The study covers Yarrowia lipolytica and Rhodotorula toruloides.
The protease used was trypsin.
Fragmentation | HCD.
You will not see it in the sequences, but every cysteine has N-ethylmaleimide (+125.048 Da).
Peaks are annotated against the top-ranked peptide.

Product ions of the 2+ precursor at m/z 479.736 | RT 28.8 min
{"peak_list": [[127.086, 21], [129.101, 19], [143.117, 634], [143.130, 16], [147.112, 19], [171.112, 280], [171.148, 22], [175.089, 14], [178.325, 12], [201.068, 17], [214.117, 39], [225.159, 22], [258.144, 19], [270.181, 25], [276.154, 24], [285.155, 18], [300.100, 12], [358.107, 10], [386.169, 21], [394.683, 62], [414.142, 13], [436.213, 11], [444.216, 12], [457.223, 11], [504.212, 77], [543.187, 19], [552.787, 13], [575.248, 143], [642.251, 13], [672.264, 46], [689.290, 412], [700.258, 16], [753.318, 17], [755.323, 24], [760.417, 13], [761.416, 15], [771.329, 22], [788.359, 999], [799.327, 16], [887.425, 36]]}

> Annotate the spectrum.
y1-H2O = 129.10; a2 = 143.12; y1 = 147.11; b2 = 171.11; internal-VN = 214.12; y2-H2O = 258.14; b3 = 270.18; y2 = 276.15; internal-VNA = 285.16; internal-AC = 300.10; internal-CE = 358.11; y6-NH3++ = 386.17; y6++ = 394.68; internal-NAC = 414.14; y7++ = 444.22; y3 = 504.21; internal-NACE = 543.19; y4 = 575.25; y5-NH3 = 672.26; y5 = 689.29; y6-NH3 = 771.33; y6 = 788.36; y7 = 887.43

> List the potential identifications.
AVVNACEK - 99%

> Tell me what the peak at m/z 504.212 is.
Assignment for m/z 504.212: y3, i.e. the last 3 residues (CEK), charge 1+.

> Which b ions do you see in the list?
b2 and b3.

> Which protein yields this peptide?
Cell polarity protein (Rt10032_c01g0330, A0A511K7I8, Rhodotorula toruloides), residues 617 to 624 (not unique: other genes encoding it, 2).